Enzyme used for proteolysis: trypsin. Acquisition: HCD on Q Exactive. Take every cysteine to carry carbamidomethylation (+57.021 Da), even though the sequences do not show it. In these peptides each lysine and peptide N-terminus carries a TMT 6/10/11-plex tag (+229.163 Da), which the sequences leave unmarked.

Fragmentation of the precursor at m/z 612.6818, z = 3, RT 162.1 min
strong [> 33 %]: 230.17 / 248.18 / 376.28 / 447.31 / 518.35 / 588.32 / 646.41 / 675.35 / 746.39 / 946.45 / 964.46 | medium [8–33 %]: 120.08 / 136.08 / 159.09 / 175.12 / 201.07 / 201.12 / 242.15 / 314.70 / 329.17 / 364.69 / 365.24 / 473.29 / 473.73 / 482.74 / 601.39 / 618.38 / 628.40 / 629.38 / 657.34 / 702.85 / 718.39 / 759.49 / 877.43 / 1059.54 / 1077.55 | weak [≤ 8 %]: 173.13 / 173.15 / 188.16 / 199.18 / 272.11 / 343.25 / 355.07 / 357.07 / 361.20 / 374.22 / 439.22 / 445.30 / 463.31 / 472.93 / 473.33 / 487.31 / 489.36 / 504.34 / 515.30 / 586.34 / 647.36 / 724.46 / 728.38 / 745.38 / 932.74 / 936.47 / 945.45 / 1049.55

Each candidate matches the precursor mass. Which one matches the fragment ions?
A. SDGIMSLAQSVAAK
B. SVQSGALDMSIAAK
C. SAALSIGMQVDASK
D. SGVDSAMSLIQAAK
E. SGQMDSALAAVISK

Option D: SGVDSAMSLIQAAK. Count the b and y ions that match: 3 for A, 3 for B, 2 for C, 13 for D and 3 for E.

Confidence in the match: confident
Fragment annotation: b6 (746.39), y1 (376.28), y2 (447.31), y3 (518.35), b8-H2O (946.45), intact tag (230.17), y4 (646.41), b4 (588.32), b8 (964.46), b5 (675.35), b7 (877.43), y4-NH3 (629.38), b5-H2O (657.34), a6 (718.39), y5 (759.49), b9 (1077.55), b9-H2O (1059.54), b3 (473.29), y4-H2O (628.40), IQ internal (242.15), SL internal (201.12), b6-H2O (728.38), a8 (936.47), b2 (374.22), a9 (1049.55), a3 (445.30), SL-CO internal (173.13), a5 (647.36)